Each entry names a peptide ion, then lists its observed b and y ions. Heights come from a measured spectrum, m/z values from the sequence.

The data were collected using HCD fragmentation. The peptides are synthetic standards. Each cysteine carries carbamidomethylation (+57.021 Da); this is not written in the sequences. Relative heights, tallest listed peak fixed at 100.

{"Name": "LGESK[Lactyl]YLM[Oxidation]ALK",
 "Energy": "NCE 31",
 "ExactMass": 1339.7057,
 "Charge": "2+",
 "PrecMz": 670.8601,
 "ms2": [
  {"mz": 147.113, "intensity": 100, "ion": "y1"},
  {"mz": 294.155, "intensity": 69, "ion": "b5++"},
  {"mz": 754.417, "intensity": 58, "ion": "y6"},
  {"mz": 171.113, "intensity": 46, "ion": "b2"},
  {"mz": 1041.565, "intensity": 33, "ion": "y8"},
  {"mz": 300.155, "intensity": 30, "ion": "b3"},
  {"mz": 331.234, "intensity": 24, "ion": "y3"},
  {"mz": 591.353, "intensity": 23, "ion": "y5"},
  {"mz": 260.197, "intensity": 23, "ion": "y2"},
  {"mz": 387.187, "intensity": 18, "ion": "b4"},
  {"mz": 478.269, "intensity": 12, "ion": "y4"},
  {"mz": 954.533, "intensity": 12, "ion": "y7"},
  {"mz": 587.304, "intensity": 11, "ion": "b5"},
  {"mz": 521.286, "intensity": 9, "ion": "y8++"},
  {"mz": 1227.629, "intensity": 8, "ion": "y10"},
  {"mz": 1081.523, "intensity": 7, "ion": "b9"},
  {"mz": 477.770, "intensity": 4, "ion": "y7++"},
  {"mz": 585.807, "intensity": 4, "ion": "y9++"},
  {"mz": 1170.608, "intensity": 3, "ion": "y9"},
  {"mz": 863.451, "intensity": 2, "ion": "b7"},
  {"mz": 505.747, "intensity": 2, "ion": "b8++"},
  {"mz": 541.265, "intensity": 1, "ion": "b9++"},
  {"mz": 296.180, "intensity": 1, "ion": "y5++"}
]}

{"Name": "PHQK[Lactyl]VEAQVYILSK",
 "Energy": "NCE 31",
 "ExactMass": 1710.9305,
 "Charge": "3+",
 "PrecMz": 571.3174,
 "ms2": [
  {"mz": 563.294, "intensity": 100, "ion": "b4"},
  {"mz": 623.376, "intensity": 93, "ion": "y5"},
  {"mz": 722.445, "intensity": 73, "ion": "y6"},
  {"mz": 282.150, "intensity": 69, "ion": "b4++"},
  {"mz": 662.362, "intensity": 64, "ion": "b5"},
  {"mz": 347.229, "intensity": 62, "ion": "y3"},
  {"mz": 791.405, "intensity": 62, "ion": "b6"},
  {"mz": 234.145, "intensity": 54, "ion": "y2"},
  {"mz": 235.119, "intensity": 46, "ion": "b2"},
  {"mz": 396.206, "intensity": 42, "ion": "b6++"},
  {"mz": 460.313, "intensity": 38, "ion": "y4"},
  {"mz": 783.420, "intensity": 38, "ion": "b13++"},
  {"mz": 850.503, "intensity": 36, "ion": "y7"},
  {"mz": 431.725, "intensity": 32, "ion": "b7++"},
  {"mz": 363.178, "intensity": 32, "ion": "b3"},
  {"mz": 147.113, "intensity": 30, "ion": "y1"},
  {"mz": 862.442, "intensity": 30, "ion": "b7"},
  {"mz": 921.540, "intensity": 24, "ion": "y8"},
  {"mz": 990.500, "intensity": 22, "ion": "b8"},
  {"mz": 1050.583, "intensity": 20, "ion": "y9"},
  {"mz": 331.685, "intensity": 19, "ion": "b5++"},
  {"mz": 545.288, "intensity": 14, "ion": "b9++"},
  {"mz": 495.754, "intensity": 10, "ion": "b8++"},
  {"mz": 1089.569, "intensity": 4, "ion": "b9"},
  {"mz": 182.092, "intensity": 2, "ion": "b3++"},
  {"mz": 1252.632, "intensity": 2, "ion": "b10"},
  {"mz": 361.726, "intensity": 2, "ion": "y6++"},
  {"mz": 683.362, "intensity": 1, "ion": "b11++"}
]}

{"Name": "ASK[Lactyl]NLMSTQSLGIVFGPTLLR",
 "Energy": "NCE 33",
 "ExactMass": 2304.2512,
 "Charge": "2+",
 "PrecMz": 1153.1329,
 "ms2": [
  {"mz": 1072.651, "intensity": 100, "ion": "y10"},
  {"mz": 902.546, "intensity": 77, "ion": "y8"},
  {"mz": 1588.906, "intensity": 72, "ion": "y15"},
  {"mz": 803.477, "intensity": 67, "ion": "y7"},
  {"mz": 656.409, "intensity": 65, "ion": "y6"},
  {"mz": 1272.767, "intensity": 62, "ion": "y12"},
  {"mz": 175.119, "intensity": 44, "ion": "y1"},
  {"mz": 1400.826, "intensity": 44, "ion": "y13"},
  {"mz": 1719.946, "intensity": 36, "ion": "y16"},
  {"mz": 1501.874, "intensity": 35, "ion": "y14"},
  {"mz": 1185.735, "intensity": 29, "ion": "y11"},
  {"mz": 586.320, "intensity": 27, "ion": "b5"},
  {"mz": 473.235, "intensity": 26, "ion": "b4"},
  {"mz": 1015.630, "intensity": 17, "ion": "y9"},
  {"mz": 599.388, "intensity": 16, "ion": "y5"}
]}

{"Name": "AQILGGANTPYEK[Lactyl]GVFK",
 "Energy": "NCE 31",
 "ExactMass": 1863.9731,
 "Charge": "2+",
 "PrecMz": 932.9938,
 "ms2": [
  {"mz": 200.103, "intensity": 100, "ion": "b2"},
  {"mz": 313.187, "intensity": 50, "ion": "b3"},
  {"mz": 1039.546, "intensity": 24, "ion": "y8"},
  {"mz": 1439.717, "intensity": 17, "ion": "y13"},
  {"mz": 650.387, "intensity": 10, "ion": "y5"},
  {"mz": 450.271, "intensity": 10, "ion": "y4"},
  {"mz": 1552.801, "intensity": 9, "ion": "y14"},
  {"mz": 1254.636, "intensity": 9, "ion": "y10"},
  {"mz": 294.181, "intensity": 9, "ion": "y2"},
  {"mz": 1382.695, "intensity": 7, "ion": "y12"},
  {"mz": 1140.594, "intensity": 7, "ion": "y9"},
  {"mz": 147.113, "intensity": 7, "ion": "y1"},
  {"mz": 426.271, "intensity": 3, "ion": "b4"},
  {"mz": 779.430, "intensity": 3, "ion": "y6"},
  {"mz": 826.442, "intensity": 3, "ion": "b9"},
  {"mz": 483.293, "intensity": 3, "ion": "b5"},
  {"mz": 1325.674, "intensity": 2, "ion": "y11"},
  {"mz": 611.351, "intensity": 2, "ion": "b7"},
  {"mz": 942.493, "intensity": 2, "ion": "y7"},
  {"mz": 520.277, "intensity": 1, "ion": "y8++"},
  {"mz": 708.362, "intensity": 1, "ion": "b13++"},
  {"mz": 540.314, "intensity": 1, "ion": "b6"},
  {"mz": 725.394, "intensity": 1, "ion": "b8"},
  {"mz": 393.250, "intensity": 1, "ion": "y3"},
  {"mz": 833.446, "intensity": 1, "ion": "y15++"},
  {"mz": 1665.885, "intensity": 1, "ion": "y15"},
  {"mz": 720.362, "intensity": 1, "ion": "y13++"},
  {"mz": 776.904, "intensity": 1, "ion": "y14++"},
  {"mz": 570.800, "intensity": 1, "ion": "y9++"},
  {"mz": 897.475, "intensity": 1, "ion": "y16++"},
  {"mz": 663.340, "intensity": 1, "ion": "y11++"}
]}

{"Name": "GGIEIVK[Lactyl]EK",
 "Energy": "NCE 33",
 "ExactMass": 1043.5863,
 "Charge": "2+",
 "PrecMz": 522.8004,
 "ms2": [
  {"mz": 817.467, "intensity": 100, "ion": "y6"},
  {"mz": 575.340, "intensity": 85, "ion": "y4"},
  {"mz": 688.424, "intensity": 78, "ion": "y5"},
  {"mz": 476.271, "intensity": 70, "ion": "y3"},
  {"mz": 228.134, "intensity": 33, "ion": "b3"},
  {"mz": 357.177, "intensity": 26, "ion": "b4"},
  {"mz": 147.113, "intensity": 24, "ion": "y1"},
  {"mz": 276.155, "intensity": 19, "ion": "y2"},
  {"mz": 470.261, "intensity": 4, "ion": "b5"},
  {"mz": 115.050, "intensity": 3, "ion": "b2"},
  {"mz": 288.174, "intensity": 2, "ion": "y4++"},
  {"mz": 930.551, "intensity": 2, "ion": "y7"}
]}

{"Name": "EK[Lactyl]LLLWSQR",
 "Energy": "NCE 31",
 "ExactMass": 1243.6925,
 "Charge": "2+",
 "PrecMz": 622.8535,
 "ms2": [
  {"mz": 689.373, "intensity": 100, "ion": "y5"},
  {"mz": 915.541, "intensity": 92, "ion": "y7"},
  {"mz": 802.457, "intensity": 89, "ion": "y6"},
  {"mz": 576.289, "intensity": 77, "ion": "y4"},
  {"mz": 330.166, "intensity": 56, "ion": "b2"},
  {"mz": 390.210, "intensity": 52, "ion": "y3"},
  {"mz": 175.119, "intensity": 40, "ion": "y1"},
  {"mz": 443.250, "intensity": 30, "ion": "b3"},
  {"mz": 556.334, "intensity": 9, "ion": "b4"},
  {"mz": 303.178, "intensity": 8, "ion": "y2"},
  {"mz": 1115.657, "intensity": 2, "ion": "y8"},
  {"mz": 458.274, "intensity": 2, "ion": "y7++"},
  {"mz": 288.648, "intensity": 1, "ion": "y4++"},
  {"mz": 345.190, "intensity": 1, "ion": "y5++"}
]}

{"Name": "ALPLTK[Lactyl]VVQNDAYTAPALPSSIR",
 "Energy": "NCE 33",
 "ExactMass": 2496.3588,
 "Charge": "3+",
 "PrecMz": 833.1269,
 "ms2": [
  {"mz": 840.494, "intensity": 100, "ion": "y8"},
  {"mz": 559.320, "intensity": 30, "ion": "y5"},
  {"mz": 1012.579, "intensity": 20, "ion": "y10"},
  {"mz": 911.531, "intensity": 15, "ion": "y9"},
  {"mz": 282.181, "intensity": 9, "ion": "b3"},
  {"mz": 420.751, "intensity": 8, "ion": "y8++"},
  {"mz": 672.404, "intensity": 7, "ion": "y6"},
  {"mz": 743.441, "intensity": 7, "ion": "y7"},
  {"mz": 795.497, "intensity": 7, "ion": "b7"},
  {"mz": 1175.642, "intensity": 6, "ion": "y11"},
  {"mz": 175.119, "intensity": 6, "ion": "y1"},
  {"mz": 696.429, "intensity": 4, "ion": "b6"},
  {"mz": 185.128, "intensity": 4, "ion": "b2"},
  {"mz": 894.566, "intensity": 4, "ion": "b8"},
  {"mz": 1322.731, "intensity": 3, "ion": "b12"},
  {"mz": 1246.679, "intensity": 2, "ion": "y12"},
  {"mz": 1251.694, "intensity": 2, "ion": "b11"},
  {"mz": 1022.624, "intensity": 2, "ion": "b9"},
  {"mz": 496.313, "intensity": 2, "ion": "b5"},
  {"mz": 395.265, "intensity": 2, "ion": "b4"},
  {"mz": 288.203, "intensity": 1, "ion": "y2"},
  {"mz": 462.267, "intensity": 1, "ion": "y4"},
  {"mz": 280.164, "intensity": 1, "ion": "y5++"},
  {"mz": 336.706, "intensity": 1, "ion": "y6++"},
  {"mz": 456.269, "intensity": 1, "ion": "y9++"}
]}

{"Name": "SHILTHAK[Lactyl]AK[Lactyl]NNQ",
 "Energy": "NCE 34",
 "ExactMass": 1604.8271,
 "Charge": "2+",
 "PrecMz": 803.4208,
 "ms2": [
  {"mz": 225.098, "intensity": 100, "ion": "b2"},
  {"mz": 338.182, "intensity": 74, "ion": "b3"},
  {"mz": 960.526, "intensity": 57, "ion": "b8"},
  {"mz": 760.410, "intensity": 48, "ion": "b7"},
  {"mz": 1031.563, "intensity": 44, "ion": "b9"},
  {"mz": 1231.679, "intensity": 35, "ion": "b10"},
  {"mz": 480.767, "intensity": 22, "ion": "b8++"},
  {"mz": 261.119, "intensity": 20, "ion": "y2"},
  {"mz": 451.266, "intensity": 18, "ion": "b4"},
  {"mz": 689.373, "intensity": 17, "ion": "b6"},
  {"mz": 147.076, "intensity": 15, "ion": "y1"},
  {"mz": 552.314, "intensity": 15, "ion": "b5"},
  {"mz": 375.162, "intensity": 11, "ion": "y3"},
  {"mz": 1345.722, "intensity": 11, "ion": "b11"},
  {"mz": 616.343, "intensity": 10, "ion": "b10++"},
  {"mz": 516.285, "intensity": 9, "ion": "b9++"},
  {"mz": 575.278, "intensity": 8, "ion": "y4"}
]}